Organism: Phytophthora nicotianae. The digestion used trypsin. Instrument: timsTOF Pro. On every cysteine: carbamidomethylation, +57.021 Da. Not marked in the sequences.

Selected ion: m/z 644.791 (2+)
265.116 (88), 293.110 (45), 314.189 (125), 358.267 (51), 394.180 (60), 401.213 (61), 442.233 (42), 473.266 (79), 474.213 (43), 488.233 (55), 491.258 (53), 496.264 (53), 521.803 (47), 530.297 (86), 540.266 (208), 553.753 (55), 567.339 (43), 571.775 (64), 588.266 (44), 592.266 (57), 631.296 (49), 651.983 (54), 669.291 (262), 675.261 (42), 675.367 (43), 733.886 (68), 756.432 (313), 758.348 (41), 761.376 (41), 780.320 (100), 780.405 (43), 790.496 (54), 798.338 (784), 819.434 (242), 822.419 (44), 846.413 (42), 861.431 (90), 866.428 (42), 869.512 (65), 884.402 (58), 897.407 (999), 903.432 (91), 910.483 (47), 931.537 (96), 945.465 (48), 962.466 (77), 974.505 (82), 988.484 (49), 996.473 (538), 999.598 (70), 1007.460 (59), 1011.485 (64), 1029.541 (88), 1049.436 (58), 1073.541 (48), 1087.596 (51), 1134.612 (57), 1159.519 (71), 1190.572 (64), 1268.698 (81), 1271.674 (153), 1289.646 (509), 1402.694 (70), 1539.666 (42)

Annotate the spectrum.
- 897.407: y7
- 798.338: y6
- 996.473: y8
- 669.291: y5
- 780.320: y6-H2O
- 265.116: a2
- 1159.519: y9
- 491.258: b4
- 293.110: b2

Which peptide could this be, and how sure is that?
EYVVEEDFMK [near certain]

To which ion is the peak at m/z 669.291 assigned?
m/z 669.291 = y5; the last 5 residues (EDFMK), charge 1+.

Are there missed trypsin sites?
It has none.